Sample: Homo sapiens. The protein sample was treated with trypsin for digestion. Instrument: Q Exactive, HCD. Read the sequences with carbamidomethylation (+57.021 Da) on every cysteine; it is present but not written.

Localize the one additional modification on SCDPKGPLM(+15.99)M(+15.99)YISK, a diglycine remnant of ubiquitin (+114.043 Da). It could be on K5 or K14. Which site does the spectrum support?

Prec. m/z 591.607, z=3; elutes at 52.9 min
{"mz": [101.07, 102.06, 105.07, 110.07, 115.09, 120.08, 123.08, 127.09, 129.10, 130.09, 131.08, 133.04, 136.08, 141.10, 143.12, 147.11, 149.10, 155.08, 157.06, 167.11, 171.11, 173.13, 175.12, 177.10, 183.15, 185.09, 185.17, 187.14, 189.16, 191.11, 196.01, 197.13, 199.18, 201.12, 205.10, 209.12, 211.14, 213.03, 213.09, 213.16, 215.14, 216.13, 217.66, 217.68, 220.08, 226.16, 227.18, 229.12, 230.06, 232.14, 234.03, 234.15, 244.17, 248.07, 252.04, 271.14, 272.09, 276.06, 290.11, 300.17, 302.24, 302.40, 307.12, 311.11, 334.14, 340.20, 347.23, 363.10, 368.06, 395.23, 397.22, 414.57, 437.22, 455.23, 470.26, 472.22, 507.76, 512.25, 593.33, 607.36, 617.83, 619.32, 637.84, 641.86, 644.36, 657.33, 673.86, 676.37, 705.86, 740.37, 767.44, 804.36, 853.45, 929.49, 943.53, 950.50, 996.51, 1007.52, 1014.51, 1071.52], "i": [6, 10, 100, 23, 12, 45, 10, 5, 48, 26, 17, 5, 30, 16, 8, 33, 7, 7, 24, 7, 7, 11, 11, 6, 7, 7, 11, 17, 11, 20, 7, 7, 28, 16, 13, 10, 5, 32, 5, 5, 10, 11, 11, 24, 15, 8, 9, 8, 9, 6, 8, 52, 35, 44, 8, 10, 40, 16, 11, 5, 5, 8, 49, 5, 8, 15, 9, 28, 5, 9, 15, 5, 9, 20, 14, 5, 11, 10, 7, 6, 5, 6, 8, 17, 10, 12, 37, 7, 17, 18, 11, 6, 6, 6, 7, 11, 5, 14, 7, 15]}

It is on K5, making the peptide SCDPK(+114.04)GPLM(+15.99)M(+15.99)YISK. K5 fits y(1) at 147.11, y(2) at 234.15 and y(9) at 1071.52; the alternative, K14, fails to.

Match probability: 99%
Identified fragments: 129.10 -> y(1)-H2O, 130.09 -> y(1)-NH3, 133.04 -> imm C(cam), 136.08 -> imm Y, 147.11 -> y(1), 216.13 -> y(2)-H2O, 220.08 -> a(2), 230.06 -> b(2)-H2O, 234.15 -> y(2), 248.07 -> b(2), 347.23 -> y(3), 363.10 -> b(3), 397.22 -> int. PK(+114.04)G, 455.23 -> int. DPK(+114.04), 507.76 -> y(8)²⁺, 512.25 -> int. DPK(+114.04)G, 593.33 -> y(5)-CH4SO, 607.36 -> int. PK(+114.04)GPL, 657.33 -> y(5), 673.86 -> y(11)-CH4SO²⁺, 705.86 -> y(11)²⁺, 740.37 -> y(6)-CH4SO, 804.36 -> y(6), 853.45 -> y(7)-CH4SO, 950.50 -> y(8)-CH4SO, 1007.52 -> y(9)-CH4SO, 1014.51 -> y(8), 1071.52 -> y(9)